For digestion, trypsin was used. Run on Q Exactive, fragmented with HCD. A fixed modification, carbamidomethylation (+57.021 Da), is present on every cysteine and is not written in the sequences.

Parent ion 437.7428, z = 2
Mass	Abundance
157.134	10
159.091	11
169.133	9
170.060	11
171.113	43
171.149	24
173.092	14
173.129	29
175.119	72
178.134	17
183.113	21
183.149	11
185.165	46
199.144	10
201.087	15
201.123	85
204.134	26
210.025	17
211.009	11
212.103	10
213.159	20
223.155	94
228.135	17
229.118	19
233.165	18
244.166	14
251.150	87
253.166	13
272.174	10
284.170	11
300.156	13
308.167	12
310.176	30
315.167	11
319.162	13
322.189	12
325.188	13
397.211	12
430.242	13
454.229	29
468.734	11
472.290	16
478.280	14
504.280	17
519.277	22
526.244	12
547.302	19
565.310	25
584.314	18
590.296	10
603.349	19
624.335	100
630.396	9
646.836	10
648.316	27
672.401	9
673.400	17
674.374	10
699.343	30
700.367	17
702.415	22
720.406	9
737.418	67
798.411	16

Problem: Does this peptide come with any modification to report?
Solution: Negative.

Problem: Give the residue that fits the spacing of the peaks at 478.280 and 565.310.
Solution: The spacing comes out at 87.030. That corresponds to serine (S), residue mass 87.032.

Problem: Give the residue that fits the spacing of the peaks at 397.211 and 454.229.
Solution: For a gap of 57.018, the match is glycine (G), with residue mass 57.021.

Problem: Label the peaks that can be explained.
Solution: {"y2 +YK": 310.18, "y3 +S": 397.21, "y4 +G": 454.23, "y6 +GI": 624.34, "y7 +L": 737.42, "b2 +HL": 251.15, "b5 +GIG": 478.28, "b6 +S": 565.31, "b6-18": 547.30, "a2": 223.16, "GIG internal": 228.14, "GIGS internal": 315.17}

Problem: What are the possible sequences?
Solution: HLGIGSYK
Match probability: 99%